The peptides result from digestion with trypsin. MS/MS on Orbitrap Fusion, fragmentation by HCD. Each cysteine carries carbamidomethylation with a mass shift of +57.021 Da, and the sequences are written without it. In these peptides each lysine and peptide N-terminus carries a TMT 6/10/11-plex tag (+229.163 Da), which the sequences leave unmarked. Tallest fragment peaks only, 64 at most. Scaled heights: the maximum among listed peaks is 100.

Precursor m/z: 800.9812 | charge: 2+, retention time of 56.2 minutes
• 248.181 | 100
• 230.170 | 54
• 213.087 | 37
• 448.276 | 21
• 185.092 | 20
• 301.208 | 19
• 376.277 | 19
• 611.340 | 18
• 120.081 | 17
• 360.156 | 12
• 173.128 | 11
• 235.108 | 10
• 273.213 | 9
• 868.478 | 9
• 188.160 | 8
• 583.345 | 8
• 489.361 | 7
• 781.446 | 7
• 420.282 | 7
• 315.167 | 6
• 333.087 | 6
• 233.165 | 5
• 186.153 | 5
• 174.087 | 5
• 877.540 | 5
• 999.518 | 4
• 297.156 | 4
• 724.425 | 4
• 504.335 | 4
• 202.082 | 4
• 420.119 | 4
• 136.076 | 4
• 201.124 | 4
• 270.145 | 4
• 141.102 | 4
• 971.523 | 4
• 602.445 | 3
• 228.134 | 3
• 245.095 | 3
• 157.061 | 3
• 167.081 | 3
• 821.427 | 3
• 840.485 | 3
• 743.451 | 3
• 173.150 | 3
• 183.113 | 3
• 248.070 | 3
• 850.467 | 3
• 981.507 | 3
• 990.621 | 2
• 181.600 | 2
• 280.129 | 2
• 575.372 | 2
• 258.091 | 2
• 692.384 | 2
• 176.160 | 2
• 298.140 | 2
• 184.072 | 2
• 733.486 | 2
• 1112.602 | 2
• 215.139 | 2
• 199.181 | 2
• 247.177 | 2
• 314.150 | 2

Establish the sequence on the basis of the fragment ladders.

The neutral mass is 1599.948 Da for the 2+ precursor at m/z 800.9812.

In the y series, reading runs from the C-terminus and begins at water plus a proton (19.018):
y1 376.277: +357.259 = K(+229.16)
y2 489.361: +113.084 = L/I
y3 602.445: +113.084 = L/I
y4 733.486: +131.041 = M
y6 877.540: +144.054 = a gap, perhaps G + S
y7 990.621: +113.081 = L/I
End of the y ladder to MH+: 610.33 = a gap that this step does not resolve

b ions, from the N-terminus, starting at a proton (1.007):
b1 301.208: +300.201 = A with the terminal +229.16
b2 448.276: +147.068 = F
b3 611.340: +163.064 = Y
b4 724.425: +113.085 = L/I
b5 781.446: +57.021 = G
b6 868.478: +87.032 = S
b7 999.518: +131.040 = M
b8 1112.602: +113.084 = L/I
End of the b ladder to MH+ - H2O: 470.34 = a gap, perhaps K(+229.16) + L/I

The matching sequence is AFYLGSMLIK, which has a calculated mass of 1599.946 Da. Telling L from I takes more than these masses.

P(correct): 0.99
Ion assignments:
230.170 → whole tag
448.276 → b2
301.208 → b1
376.277 → y1
611.340 → b3
120.081 → imm(F)
273.213 → a1
868.478 → b6
583.345 → a3
489.361 → y2
781.446 → b5
420.282 → a2
877.540 → y6
999.518 → b7
724.425 → b4
136.076 → imm(Y)
971.523 → a7
602.445 → y3
840.485 → a6
850.467 → b6-H2O
981.507 → b7-H2O
990.621 → y7
733.486 → y4
1112.602 → b8